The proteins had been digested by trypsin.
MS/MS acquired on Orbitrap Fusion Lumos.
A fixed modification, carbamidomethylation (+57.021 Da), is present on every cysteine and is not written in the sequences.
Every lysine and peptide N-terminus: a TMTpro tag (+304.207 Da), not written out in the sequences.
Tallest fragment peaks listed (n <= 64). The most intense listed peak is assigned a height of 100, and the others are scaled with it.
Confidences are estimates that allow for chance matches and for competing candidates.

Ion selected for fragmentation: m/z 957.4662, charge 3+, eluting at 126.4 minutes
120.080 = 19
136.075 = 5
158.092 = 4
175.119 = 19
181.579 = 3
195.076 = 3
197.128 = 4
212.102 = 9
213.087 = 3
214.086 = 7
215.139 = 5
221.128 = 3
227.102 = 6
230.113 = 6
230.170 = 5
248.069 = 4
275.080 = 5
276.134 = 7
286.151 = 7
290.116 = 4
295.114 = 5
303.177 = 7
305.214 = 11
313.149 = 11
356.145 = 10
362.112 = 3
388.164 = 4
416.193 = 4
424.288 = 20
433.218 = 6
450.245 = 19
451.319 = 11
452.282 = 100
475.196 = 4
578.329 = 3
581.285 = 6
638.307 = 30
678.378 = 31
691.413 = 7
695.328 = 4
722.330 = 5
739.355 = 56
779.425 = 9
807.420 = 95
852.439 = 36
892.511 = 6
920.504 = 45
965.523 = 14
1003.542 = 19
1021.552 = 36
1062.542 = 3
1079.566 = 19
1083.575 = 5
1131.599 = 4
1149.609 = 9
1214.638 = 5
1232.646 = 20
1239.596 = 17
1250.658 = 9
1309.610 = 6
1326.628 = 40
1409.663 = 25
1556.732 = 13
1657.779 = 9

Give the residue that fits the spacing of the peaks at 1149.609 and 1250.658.
gap=101.049; residue=threonine (T); residue mass=101.048

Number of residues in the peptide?
The peptide is 21 residues long.

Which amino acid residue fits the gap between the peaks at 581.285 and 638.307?
They sit 57.022 apart, and that matches glycine (G) (residue mass 57.021).

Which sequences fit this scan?
- FPEELTQTFM[+15.9949]SCNLITGMFQR - confident, 99%

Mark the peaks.
b1 452.282
b4 807.420
y6 739.355
b5 920.504
y11 1326.628
b6 1021.552
y7 852.439
b3 678.378
y5 638.307
y12-CH4SO 1409.663
a1 424.288
b8-H2O 1232.646
b6-H2O 1003.542
y1 175.119
immonium F 120.080
y3 450.245
y9 1079.566
y10 1239.596
y8 965.523
y13-CH4SO 1556.732
intact tag 305.214
internal-PEE 356.145
b7 1149.609
y14-CH4SO 1657.779
b8 1250.658
internal-TQ-H2O 212.102
a4 779.425
internal-FQ 276.134
y2 303.177
y2-NH3 286.151
y3-NH3 433.218
a5 892.511
internal-TQ 230.113
y4 581.285
y11-NH3 1309.610
internal-PE 227.102
internal-CN 275.080
internal-LT 215.139
y6-NH3 722.330
internal-TGM 290.116
b7-H2O 1131.599
internal-SC 248.069
internal-LT-H2O 197.128
y1-NH3 158.092
internal-CNL 388.164
internal-SCNL 475.196
internal-SCN 362.112
y9-NH3 1062.542

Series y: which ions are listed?
y1, y2, y3, y4, y5, y6, y7, y8, y9, y10 and y11.

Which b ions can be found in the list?
b1, b3, b4, b5, b6, b7 and b8.

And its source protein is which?
Elongation factor 1-gamma (Eef1g, Q9D8N0), residues 328 to 348.